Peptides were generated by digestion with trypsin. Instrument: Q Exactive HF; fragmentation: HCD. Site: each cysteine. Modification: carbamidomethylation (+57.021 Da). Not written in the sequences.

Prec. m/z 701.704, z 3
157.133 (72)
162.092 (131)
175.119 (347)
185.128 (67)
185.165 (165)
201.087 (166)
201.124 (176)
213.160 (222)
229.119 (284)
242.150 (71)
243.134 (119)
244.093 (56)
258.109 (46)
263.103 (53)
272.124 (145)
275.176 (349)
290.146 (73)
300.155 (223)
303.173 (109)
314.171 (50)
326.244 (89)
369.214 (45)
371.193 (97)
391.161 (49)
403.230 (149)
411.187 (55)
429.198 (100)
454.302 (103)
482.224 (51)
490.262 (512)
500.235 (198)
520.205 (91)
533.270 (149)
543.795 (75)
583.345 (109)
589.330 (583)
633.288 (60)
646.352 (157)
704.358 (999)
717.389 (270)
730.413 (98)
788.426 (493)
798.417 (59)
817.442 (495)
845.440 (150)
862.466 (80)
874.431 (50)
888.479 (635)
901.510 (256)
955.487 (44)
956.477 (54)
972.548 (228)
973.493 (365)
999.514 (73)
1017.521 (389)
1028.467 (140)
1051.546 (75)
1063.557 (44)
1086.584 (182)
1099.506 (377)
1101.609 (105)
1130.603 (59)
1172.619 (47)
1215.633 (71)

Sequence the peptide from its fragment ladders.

Charge 3+ and m/z 701.704 put the neutral mass of the precursor at 2102.090 Da.

y series, reading in from the C-terminus, initial value water plus a proton (19.018):
y1 175.119: +156.101 = R
y2 290.146: +115.027 = D
y3 403.230: +113.084 = L/I
y4 490.262: +87.032 = S
y5 589.330: +99.068 = V
y6 704.358: +115.028 = D
y7 817.442: +113.084 = L/I
y8 888.479: +71.037 = A
y9 1017.521: +129.042 = E
y10 1130.603: +113.082 = L/I
Going from the last y ion to the whole peptide (MH+): 972.49 = a stretch of undetermined residues

b series (read from the N-terminus; start 1.007, a proton):
b2 213.160: +212.153 = a mass that would fit L/I + V
b3 326.244: +113.084 = L/I
b4 454.302: +128.058 = Q
b5 583.345: +129.043 = E
b6 730.413: +147.068 = F
b7 845.440: +115.027 = D
b8 973.493: +128.053 = Q
b9 1086.584: +113.091 = L/I
b10 1215.633: +129.049 = E

Sequence with mass gaps: {212.153}LQEFDQLEALDVSLDR. Each L may be isoleucine.

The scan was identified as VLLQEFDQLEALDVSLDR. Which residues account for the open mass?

The gap of 212.153 is VL, calculated 212.152.
The peptide's calculated mass is 2102.090 Da.

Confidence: near certain
Interpreted peaks:
704.36,y6
888.48,y8
589.33,y5
490.26,y4
817.44,y7
1017.52,y9
973.49,b8
175.12,y1
229.12,internal-LD
300.16,internal-ALD
213.16,b2
1086.58,b9
201.12,internal-SL
201.09,internal-EA
185.17,a2
845.44,b7
403.23,y3
243.13,internal-LE
583.35,b5
454.30,b4
429.20,internal-EALD
730.41,b6
371.19,internal-LQE
520.21,internal-QEFD
326.24,b3
290.15,y2
999.51,y9-H2O
157.13,internal-AL-CO
1215.63,b10
242.15,internal-LQ
185.13,internal-AL
1130.60,y10
244.09,internal-DQ
956.48,b8-NH3
263.10,internal-FD
314.17,internal-LEA
391.16,internal-FDQ
258.11,internal-QE
955.49,b8-H2O